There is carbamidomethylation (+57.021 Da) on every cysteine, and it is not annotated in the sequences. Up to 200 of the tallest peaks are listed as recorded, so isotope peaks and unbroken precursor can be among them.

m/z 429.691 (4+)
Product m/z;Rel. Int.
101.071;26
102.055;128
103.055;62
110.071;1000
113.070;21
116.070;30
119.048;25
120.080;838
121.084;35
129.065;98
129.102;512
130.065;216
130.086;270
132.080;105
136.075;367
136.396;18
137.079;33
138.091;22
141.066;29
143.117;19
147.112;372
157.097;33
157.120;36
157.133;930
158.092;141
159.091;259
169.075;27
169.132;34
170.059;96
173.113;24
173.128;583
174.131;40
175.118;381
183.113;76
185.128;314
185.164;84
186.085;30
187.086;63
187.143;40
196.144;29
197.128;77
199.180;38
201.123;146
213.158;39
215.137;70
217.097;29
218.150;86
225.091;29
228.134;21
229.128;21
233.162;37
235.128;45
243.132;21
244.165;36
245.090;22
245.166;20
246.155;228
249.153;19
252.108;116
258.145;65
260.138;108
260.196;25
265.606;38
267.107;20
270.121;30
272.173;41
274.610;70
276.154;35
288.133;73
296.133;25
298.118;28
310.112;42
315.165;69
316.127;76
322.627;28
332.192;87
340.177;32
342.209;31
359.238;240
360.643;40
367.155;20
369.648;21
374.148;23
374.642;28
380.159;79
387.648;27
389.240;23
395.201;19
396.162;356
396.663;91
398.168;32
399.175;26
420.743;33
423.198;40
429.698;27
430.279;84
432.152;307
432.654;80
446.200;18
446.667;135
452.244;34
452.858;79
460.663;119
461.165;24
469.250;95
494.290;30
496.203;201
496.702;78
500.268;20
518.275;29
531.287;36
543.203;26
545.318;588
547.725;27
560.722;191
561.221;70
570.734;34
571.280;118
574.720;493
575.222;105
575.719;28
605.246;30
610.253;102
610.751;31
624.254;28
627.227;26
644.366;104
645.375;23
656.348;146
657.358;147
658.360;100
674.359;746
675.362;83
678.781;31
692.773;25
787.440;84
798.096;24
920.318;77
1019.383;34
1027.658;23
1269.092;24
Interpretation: FNWYVDGVEVHNAK plus a calcium ion in place of two protons (+37.947 Da), site not determined, 40% or anything else, 60%
Identified fragments:
147.11 → y1 +K
218.15 → y2 +A
332.19 → y3 +N
469.25 → y4 +H
235.13 → y4^2+
920.32 → b7
1019.38 → b8 +V
692.77 → b11^2+ +EVH
129.10 → y1-H2O
130.09 → y1-NH3
201.12 → y2-NH3
315.17 → y3-NH3
276.15 → y5-NH3^2+
340.18 → y6-H2O^2+
245.09 → b2-NH3
102.06 → immonium E
110.07 → immonium H
120.08 → immonium F
136.08 → immonium Y
159.09 → immonium W
121.08 → immonium F M+1
137.08 → immonium Y M+1

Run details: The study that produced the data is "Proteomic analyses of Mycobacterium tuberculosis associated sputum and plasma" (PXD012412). The study's record names Mycobacterium tuberculosis and Homo sapiens. Conditions of this sample: extract: FASP tryptic digest. Cleavage enzyme: trypsin. Setup: Q Exactive, HCD.